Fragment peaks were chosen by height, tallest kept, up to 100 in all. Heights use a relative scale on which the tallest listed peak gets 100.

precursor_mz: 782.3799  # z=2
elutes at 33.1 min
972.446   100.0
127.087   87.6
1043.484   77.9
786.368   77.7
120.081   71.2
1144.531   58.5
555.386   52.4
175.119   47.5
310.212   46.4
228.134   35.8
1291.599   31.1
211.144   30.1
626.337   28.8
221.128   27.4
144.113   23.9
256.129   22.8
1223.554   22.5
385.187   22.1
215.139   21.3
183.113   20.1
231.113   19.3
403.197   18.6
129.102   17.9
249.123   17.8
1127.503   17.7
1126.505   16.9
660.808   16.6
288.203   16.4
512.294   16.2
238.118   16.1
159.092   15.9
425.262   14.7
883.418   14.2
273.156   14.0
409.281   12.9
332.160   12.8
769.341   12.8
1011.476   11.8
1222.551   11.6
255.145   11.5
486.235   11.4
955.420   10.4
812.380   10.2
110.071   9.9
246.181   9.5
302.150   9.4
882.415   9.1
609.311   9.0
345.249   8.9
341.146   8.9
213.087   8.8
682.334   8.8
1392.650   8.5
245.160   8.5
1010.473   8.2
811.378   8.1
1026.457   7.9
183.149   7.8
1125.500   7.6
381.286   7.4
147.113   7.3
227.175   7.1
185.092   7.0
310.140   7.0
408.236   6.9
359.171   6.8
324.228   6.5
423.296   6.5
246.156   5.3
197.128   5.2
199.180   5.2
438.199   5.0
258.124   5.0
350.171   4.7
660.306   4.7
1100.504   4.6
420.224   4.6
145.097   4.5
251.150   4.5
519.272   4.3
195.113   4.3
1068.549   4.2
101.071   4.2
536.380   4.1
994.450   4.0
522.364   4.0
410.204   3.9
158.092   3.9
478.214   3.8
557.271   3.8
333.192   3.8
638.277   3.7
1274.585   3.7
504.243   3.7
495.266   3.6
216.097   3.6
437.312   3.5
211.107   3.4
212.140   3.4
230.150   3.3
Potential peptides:
1. (carb)-KTFTAWC(cam)NSHLR, almost certain
Modified residues: carbamylation on the N-terminus and carbamidomethylation on C7 | Mass error: +2.6 ppm | Share of listed intensity explained: 54% | Bonds covered: 11 of 11
Fragment assignments: 110.071 imm(H); 120.081 imm(F); 144.113 a1+; 158.092 y1-NH3+; 159.092 imm(W); 175.119 y1+; 221.128 TF-CO internal; 231.113 TF-H2O internal; 245.160 a2+; 249.123 TF internal; 251.150 HL internal; 255.145 b2-H2O+; 256.129 b2-NH3+; 258.124 AW internal; 273.156 b2+; 288.203 y2+; 332.160 TFT-H2O internal; 350.171 TFT internal; 359.171 TAW internal; 403.197 b3-NH3+; 408.236 y3-NH3+; 420.224 b3+; 425.262 y3+; 478.214 y7-NH3++; 495.266 y4-NH3+; 504.243 b4-NH3+; 512.294 y4+; 609.311 y5-NH3+; 626.337 y5+; 769.341 y6-NH3+; 786.368 y6+; 955.420 y7-NH3+; 972.446 y7+; 1026.457 y8-NH3+; 1043.484 y8+; 1127.503 y9-NH3+; 1144.531 y9+; 1291.599 y10+; 1392.650 y11+

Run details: The specimen is from Homo sapiens. Conditions of this sample: clinical group: histologically normal; time: adult; material: CD4+ T cells; extract: SDS-PAGE gel protein fractionation; method: gel fractionation, LTQ Orbitrap Velos; fraction: 34. Peptides were generated by digestion with trypsin. Fragment ions were generated by HCD.